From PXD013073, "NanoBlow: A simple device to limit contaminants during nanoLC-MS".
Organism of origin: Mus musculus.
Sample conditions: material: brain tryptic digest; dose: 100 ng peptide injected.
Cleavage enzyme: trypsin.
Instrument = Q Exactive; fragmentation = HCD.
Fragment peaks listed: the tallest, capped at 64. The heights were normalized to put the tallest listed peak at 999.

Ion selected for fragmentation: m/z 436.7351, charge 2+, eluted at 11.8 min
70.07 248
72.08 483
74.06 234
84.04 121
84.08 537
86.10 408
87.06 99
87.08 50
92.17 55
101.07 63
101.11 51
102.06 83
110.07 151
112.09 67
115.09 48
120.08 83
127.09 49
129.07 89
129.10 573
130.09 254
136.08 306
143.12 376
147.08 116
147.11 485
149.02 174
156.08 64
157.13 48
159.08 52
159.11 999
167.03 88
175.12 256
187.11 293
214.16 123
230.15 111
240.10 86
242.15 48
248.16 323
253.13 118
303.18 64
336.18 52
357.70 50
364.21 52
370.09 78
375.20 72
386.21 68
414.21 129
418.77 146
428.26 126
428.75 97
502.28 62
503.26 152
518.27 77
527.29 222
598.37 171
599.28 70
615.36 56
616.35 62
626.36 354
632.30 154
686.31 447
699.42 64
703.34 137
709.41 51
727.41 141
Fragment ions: 86.10 L/I immonium, 175.12 y1+, 414.21 y3-NH3+, 84.04 E-H2O immonium, 240.10 b2-H2O+, 102.06 a1+, 112.09 R-NH3 immonium, 303.18 y2+, 101.07 Q immonium, 502.28 y4+, 615.36 y5+
Shortlist:
1. EQLAQQR [fairly high]
Chemical formula: C35H61N13O13; Precursor mass error: +5.1 ppm; Share of listed intensity explained: 13%; Cleavages seen: 4 of 6; Protein: Protein bassoon (Bsn, O88737); Taxon: Mus musculus; Residues the ladder does not order: E1-Q2, A4-Q5